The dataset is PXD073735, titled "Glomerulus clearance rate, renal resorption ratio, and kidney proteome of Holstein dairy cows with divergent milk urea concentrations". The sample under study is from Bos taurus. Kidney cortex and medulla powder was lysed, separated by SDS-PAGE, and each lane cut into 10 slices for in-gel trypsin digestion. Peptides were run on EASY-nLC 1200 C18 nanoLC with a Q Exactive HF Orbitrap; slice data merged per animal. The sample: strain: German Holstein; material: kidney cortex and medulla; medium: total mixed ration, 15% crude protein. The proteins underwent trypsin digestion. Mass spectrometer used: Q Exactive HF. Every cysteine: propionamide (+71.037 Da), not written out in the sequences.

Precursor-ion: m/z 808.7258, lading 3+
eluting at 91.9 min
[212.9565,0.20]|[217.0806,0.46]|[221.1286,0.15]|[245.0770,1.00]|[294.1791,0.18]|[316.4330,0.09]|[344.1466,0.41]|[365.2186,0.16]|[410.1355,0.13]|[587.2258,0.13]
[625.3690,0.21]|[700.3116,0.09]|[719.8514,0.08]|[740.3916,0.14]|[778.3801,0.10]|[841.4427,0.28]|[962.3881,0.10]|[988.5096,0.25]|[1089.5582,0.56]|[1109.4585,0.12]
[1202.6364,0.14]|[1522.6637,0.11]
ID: DEVAGDIFDM[Oxidation]LLTFTDFLAFK (very strong, 99%)
Elemental formula: C113H166N22O35S | Precursor mass error: -2.1 ppm | Matched intensity: 84% | Cleavages seen: 13 of 20 | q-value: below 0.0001 | From protein: ADP-ribosylation factor-like protein 2-binding protein (ARL2BP, Q32PC9) | Position in protein: 102-122 | Observed mass: 2423.156 Da | Order not fixed by the main ion series: D1-E2, A4-D6, F8-M10, F17-L18, F20-K21
Annotated peaks: 217.0806 = a2, 245.0770 = b2, 294.1791 = y2, 344.1466 = b3, 365.2186 = y3, 410.1355 = internal FDM[Oxidation], 587.2258 = b6, 625.3690 = y5, 700.3116 = b7, 740.3916 = y6, 841.4427 = y7, 988.5096 = y8, 1089.5582 = y9, 1109.4585 = b10, 1202.6364 = y10